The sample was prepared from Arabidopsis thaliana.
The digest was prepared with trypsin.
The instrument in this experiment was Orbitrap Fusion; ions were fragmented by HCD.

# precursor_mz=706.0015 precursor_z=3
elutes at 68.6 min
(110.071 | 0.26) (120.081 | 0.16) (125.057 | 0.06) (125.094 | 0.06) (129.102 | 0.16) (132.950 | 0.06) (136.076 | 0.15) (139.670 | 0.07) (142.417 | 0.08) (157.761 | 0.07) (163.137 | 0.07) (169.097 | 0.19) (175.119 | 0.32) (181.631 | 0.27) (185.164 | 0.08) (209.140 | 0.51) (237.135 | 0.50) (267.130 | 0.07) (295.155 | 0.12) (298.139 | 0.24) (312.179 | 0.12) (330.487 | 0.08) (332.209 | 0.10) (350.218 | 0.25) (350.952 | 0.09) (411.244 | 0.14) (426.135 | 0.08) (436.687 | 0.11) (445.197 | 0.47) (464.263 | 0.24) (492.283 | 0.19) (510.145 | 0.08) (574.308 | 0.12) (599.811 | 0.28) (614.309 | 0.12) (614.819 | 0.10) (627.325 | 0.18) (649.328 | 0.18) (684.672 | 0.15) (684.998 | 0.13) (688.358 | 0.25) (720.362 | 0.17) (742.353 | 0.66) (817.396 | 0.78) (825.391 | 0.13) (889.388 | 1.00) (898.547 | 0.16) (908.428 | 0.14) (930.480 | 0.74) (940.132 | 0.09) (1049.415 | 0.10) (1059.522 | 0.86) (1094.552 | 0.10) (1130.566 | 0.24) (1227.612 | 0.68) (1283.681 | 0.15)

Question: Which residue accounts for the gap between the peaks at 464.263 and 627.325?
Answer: Measured gap 163.062 versus residue mass 163.063: a match to tyrosine (Y).

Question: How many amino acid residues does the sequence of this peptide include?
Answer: 17 residues in total.

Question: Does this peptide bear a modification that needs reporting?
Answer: Yes, this peptide has oxidation on M7.

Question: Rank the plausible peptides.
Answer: HVINYDM[Oxidation]PAEIENYVHR (prob. 99%)

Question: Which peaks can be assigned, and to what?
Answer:
m/z 110.071: immonium H
m/z 136.076: immonium Y
m/z 169.097: int(PA)
m/z 175.119: y1
m/z 209.140: a2
m/z 237.135: b2
m/z 295.155: y2-NH3
m/z 298.139: int(PAE)
m/z 312.179: y2
m/z 332.209: b3-H2O
m/z 350.218: b3
m/z 411.244: y3
m/z 426.135: int(YDM[Oxidation])
m/z 436.687: b7-NH3++
m/z 445.197: b7++
m/z 464.263: b4
m/z 574.308: y4
m/z 614.309: y10++
m/z 627.325: b5
m/z 684.672: parent-CH4SO+++
m/z 688.358: y5
m/z 742.353: b6
m/z 817.396: y6
m/z 825.391: b7-CH4SO
m/z 889.388: b7
m/z 930.480: y7
m/z 1059.522: y8
m/z 1130.566: y9
m/z 1227.612: y10